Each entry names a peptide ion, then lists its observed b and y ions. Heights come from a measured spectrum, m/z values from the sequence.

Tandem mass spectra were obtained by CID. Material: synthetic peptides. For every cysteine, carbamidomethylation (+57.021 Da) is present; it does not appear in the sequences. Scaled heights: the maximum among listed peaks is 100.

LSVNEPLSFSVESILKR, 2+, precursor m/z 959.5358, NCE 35
414.235 1 b4
416.298 5 y3
529.382 2 y4
543.277 6 b5
583.332 2 y10++
616.414 12 y5
640.330 2 b6
688.401 34 y12++
745.457 13 y6
752.922 3 y13++
753.414 5 b7
809.944 22 y14++
840.446 2 b8
844.525 7 y7
859.478 12 y15++
902.994 10 y16++
931.557 30 y8
987.515 2 b9
1074.547 1 b10
1078.625 20 y9
1165.658 25 y10
1278.742 6 y11
1302.658 2 b12
1375.794 100 y12
1504.837 6 y13
1615.858 1 b15
1618.880 4 y14
1743.953 2 b16

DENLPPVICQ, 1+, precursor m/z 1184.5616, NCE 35
616.312 2 y5
713.365 100 y6
765.378 14 b7
826.449 9 y7
878.462 40 b8
940.492 4 y8
1038.492 16 b9
1069.535 1 y9

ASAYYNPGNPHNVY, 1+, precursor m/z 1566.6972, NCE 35
532.251 2 y4
629.304 23 y5
670.283 2 b6
743.347 2 y6
800.369 2 y7
897.421 61 y8
938.400 13 b9
1011.464 15 y9
1035.453 2 b10
1172.512 25 b11
1174.528 8 y10
1286.555 36 b12
1337.591 6 y11
1385.623 100 b13
1408.628 6 y12

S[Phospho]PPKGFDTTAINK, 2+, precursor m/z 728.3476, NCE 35
261.156 3 y2
347.652 2 b6++
374.240 2 y3
445.277 2 y4
483.748 9 y9++
541.731 2 b10++
546.325 1 y5
547.796 2 y10++
596.322 9 y11++
644.848 100 y12++
647.372 10 y6
762.399 1 y7
809.323 2 b7
909.468 1 y8
966.489 6 y9
1082.455 2 b10
1094.584 3 y10
1195.539 1 b11

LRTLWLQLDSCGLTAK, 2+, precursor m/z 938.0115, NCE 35
319.198 8 y3
432.282 3 y4
484.324 6 b4
489.303 8 y5
649.334 8 y6
670.404 17 b5
693.864 3 b11++
722.374 11 b12++
736.366 64 y7
783.488 19 b6
803.419 6 y14++
829.440 8 b14++
851.393 17 y8
864.959 17 b15++
881.469 11 y15++
911.546 31 b7
964.477 11 y9
1024.630 25 b8
1092.535 17 y10
1139.657 100 b9
1205.620 11 y11
1226.689 11 b10
1386.720 14 b11
1391.699 11 y12
1443.741 8 b12
1556.825 28 b13
1605.830 8 y14
1657.873 14 b14
1728.910 17 b15

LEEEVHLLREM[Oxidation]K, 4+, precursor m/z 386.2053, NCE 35
243.134 8 b2
294.148 4 y2
314.845 2 y7+++
346.692 1 y5++
347.867 17 y8+++
403.234 5 y6++
416.891 6 b10+++
433.896 20 y10+++
471.763 100 y7++
476.910 11 y11+++
501.219 2 b4
521.297 5 y8++
560.311 1 b9++
585.819 2 y9++

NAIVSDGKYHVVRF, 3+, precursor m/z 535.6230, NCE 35
166.086 5 y1
186.087 5 b2
299.171 26 b3
322.187 2 y2
329.195 2 y5++
393.211 1 b8++
398.240 4 b4
410.727 2 y6++
421.256 6 y3
474.743 38 b9++
485.272 4 b5
503.285 21 y8++
520.324 13 y4
543.272 2 b10++
560.799 6 y9++
592.807 4 b11++
600.299 2 b6
604.315 40 y10++
642.341 2 b12++
653.849 100 y11++
657.320 6 b7
710.391 50 y12++
720.391 32 b13++
745.909 4 y13++
820.446 2 y6

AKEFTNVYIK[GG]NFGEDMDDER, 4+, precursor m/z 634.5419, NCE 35
200.139 2 b2
267.611 1 y4++
304.162 9 y2
329.182 2 b3
333.132 5 y5++
346.174 2 b6++
390.645 8 y6++
395.708 15 b7++
419.188 7 y3
436.903 1 b10+++
455.166 8 y7++
474.917 2 b11+++
476.250 4 b4
477.240 19 b8++
483.677 6 y8++
490.537 2 y11+++
523.940 7 b12+++
528.232 8 y12+++
534.215 43 y4
542.947 6 b13+++
557.211 8 y9++
577.298 14 b5
582.586 39 y13+++
585.962 7 b14+++
614.233 28 y10++
615.609 21 y14+++
624.304 9 b15+++
653.623 2 y15+++
654.851 18 b10++
665.256 15 y5
687.306 3 y16+++
691.341 15 b6
706.326 3 b17+++
711.872 6 b11++
735.302 56 y11++
736.328 15 y17+++
744.669 5 b18+++
779.343 3 y18+++
780.283 17 y6
785.407 6 b12++
787.683 4 b19+++
790.409 27 b7
791.844 98 y12++
813.917 6 b13++
822.041 2 y19+++
873.375 100 y13++
878.439 17 b14++
909.325 6 y7
922.910 3 y14++
935.952 33 b15++
953.473 10 b8
966.347 4 y8
1001.472 2 b16++
1066.557 4 b9

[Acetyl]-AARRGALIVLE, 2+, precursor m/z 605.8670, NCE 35
185.092 4 b2
261.145 14 y2
277.662 1 b5++
313.180 3 b6++
341.193 5 b3
360.213 3 y3
369.722 16 b7++
426.264 40 b8++
435.774 1 y8++
473.297 2 y4
475.798 81 b9++
497.294 7 b4
513.825 3 y9++
532.340 100 b10++
549.343 6 y10++
554.316 2 b5
586.381 3 y5
625.353 1 b6
714.440 1 y7
738.437 2 b7
851.521 4 b8
870.541 5 y8
950.589 6 b9